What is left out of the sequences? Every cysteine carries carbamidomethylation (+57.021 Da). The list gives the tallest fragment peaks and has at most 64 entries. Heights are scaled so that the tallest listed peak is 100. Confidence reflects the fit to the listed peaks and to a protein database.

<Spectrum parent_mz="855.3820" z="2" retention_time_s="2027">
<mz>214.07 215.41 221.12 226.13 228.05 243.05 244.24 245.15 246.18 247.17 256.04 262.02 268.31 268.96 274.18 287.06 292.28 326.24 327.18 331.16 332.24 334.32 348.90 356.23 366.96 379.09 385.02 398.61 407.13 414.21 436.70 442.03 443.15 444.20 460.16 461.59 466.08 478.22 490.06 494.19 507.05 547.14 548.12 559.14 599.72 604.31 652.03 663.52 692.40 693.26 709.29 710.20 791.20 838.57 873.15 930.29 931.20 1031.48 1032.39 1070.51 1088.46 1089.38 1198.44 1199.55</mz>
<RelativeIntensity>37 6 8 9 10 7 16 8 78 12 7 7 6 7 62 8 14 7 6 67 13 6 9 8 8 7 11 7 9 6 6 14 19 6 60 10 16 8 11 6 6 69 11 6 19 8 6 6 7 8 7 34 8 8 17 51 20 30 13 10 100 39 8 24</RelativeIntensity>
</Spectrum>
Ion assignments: 262.02 -> y2 +SR | 460.16 -> y4 +PT | 547.14 -> y5 +S | 710.20 -> y6 +Y | 873.15 -> y7 +Y | 930.29 -> y8 +G | 1031.48 -> y9 +T | 1088.46 -> y10 +G | 274.18 -> b2 +SW | 331.16 -> b3 +G | 494.19 -> b4 +Y | 442.03 -> y4-18 | 443.15 -> y4-17 | 692.40 -> y6-18 | 693.26 -> y6-17 | 1198.44 -> y11-18 | 599.72 -> y11-18^2+ | 256.04 -> b2-18 | 604.31 -> b5-18 | 246.18 -> a2 | 466.08 -> a4 or y8^2+ | 444.20 -> y4-17 M+1 | 548.12 -> y5 M+1 | 931.20 -> y8 M+1 | 1032.39 -> y9 M+1 | 1089.38 -> y10 M+1
Sequences that fit:
1. SWGYQGTGYYSPTSR (99%)
Formula: C77H104N20O25; Mass error: +0.8 ppm; Matched intensity: 68%; Backbone bonds with an ion: 11 of 14; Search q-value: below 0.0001; Protein: 1,4-alpha-glucan branching enzyme GlgB (glgB, P39118); Organism: Bacillus subtilis; Measured neutral mass: 1708.749 Da; Residues the ladder does not order: S1-W2, P12-T13, S14-R15

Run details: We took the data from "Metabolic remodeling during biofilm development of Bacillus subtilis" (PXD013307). Sample origin: Bacillus subtilis subsp. subtilis NCIB 3610 = ATCC 6051 = DSM 10. Recorded for this sample: strain: NCIB 3610; material: pellicle biofilm cells; time: 28 h. Peptides were generated by digestion with trypsin. Fragmented by HCD. Fragments were measured at unit resolution, so match them within 0.5 m/z.